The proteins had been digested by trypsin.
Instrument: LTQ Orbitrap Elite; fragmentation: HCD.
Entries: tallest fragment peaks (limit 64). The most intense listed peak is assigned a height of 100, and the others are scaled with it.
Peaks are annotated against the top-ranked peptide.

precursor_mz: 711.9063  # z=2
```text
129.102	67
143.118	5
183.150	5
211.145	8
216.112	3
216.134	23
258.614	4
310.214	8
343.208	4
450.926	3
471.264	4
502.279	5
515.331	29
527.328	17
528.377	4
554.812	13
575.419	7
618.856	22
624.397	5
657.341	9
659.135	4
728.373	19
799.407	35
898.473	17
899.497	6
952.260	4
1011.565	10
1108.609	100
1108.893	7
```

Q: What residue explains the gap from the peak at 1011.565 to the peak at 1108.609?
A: The residue mass of proline (P) is 97.053, which matches the gap of 97.044.

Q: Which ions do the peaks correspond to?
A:
- 183.15: int PL-CO
- 211.15: int PL
- 216.13: int SK
- 310.21: int PLV
- 343.21: y3+
- 471.26: y4+
- 554.81: y11++
- 618.86: y12++
- 624.40: b6+
- 657.34: y6+
- 728.37: y7+
- 799.41: y8+
- 898.47: y9+
- 1011.57: y10+
- 1108.61: y11+

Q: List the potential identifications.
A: VSKPLVAAGEQPAR [very strong]

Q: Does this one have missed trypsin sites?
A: Missed sites: 0.

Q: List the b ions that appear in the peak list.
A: b6.